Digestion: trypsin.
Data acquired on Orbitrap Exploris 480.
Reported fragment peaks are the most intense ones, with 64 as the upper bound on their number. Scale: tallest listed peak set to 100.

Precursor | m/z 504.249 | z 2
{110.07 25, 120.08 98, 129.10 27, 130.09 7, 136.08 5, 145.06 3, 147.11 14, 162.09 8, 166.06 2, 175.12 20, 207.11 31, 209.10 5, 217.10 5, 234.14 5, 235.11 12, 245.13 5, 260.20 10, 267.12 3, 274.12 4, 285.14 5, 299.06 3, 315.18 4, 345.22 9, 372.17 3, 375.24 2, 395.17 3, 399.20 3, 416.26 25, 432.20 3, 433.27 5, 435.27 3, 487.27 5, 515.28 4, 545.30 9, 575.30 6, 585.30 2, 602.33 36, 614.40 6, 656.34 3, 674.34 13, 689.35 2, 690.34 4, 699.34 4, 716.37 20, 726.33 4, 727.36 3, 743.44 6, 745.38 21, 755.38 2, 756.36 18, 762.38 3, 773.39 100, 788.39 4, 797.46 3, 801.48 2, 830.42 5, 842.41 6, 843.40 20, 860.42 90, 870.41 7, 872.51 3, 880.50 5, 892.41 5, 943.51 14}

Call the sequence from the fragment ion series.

The precursor ion (m/z 504.249, charge 2+) has a neutral mass of 1006.483 Da.

y-ion series, C-terminus onward, starting at 19.018 (water plus a proton):
y1 175.12: +156.10 = R
y3 345.22: +170.10 = a gap consistent with A + V, or G + L/I
y4 416.26: +71.04 = A
y5 545.30: +129.04 = E
y6 602.33: +57.03 = G
y7 716.37: +114.04 = N
y8 773.39: +57.02 = G
y9 860.42: +87.03 = S
Last y -> MH+ (whole peptide): 147.07 = F

Together the steps give FSGNGEA[170.10 Da]R, with each open stretch written as its mass.

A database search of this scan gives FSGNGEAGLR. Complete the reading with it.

The gap of 170.10 is GL, calculated 170.106.
Whole peptide: calculated 1006.483 Da, measured 1006.483.

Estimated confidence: confident
Peak identities:
120.08 → immonium F
145.06 → internal SG
175.12 → y1
207.11 → a2
217.10 → b2-H2O
235.11 → b2
274.12 → b3-H2O
345.22 → y3
416.26 → y4
545.30 → y5
585.30 → y6-NH3
602.33 → y6
699.34 → y7-NH3
716.37 → y7
755.38 → y8-H2O
756.36 → y8-NH3
773.39 → y8
842.41 → y9-H2O
843.40 → y9-NH3
860.42 → y9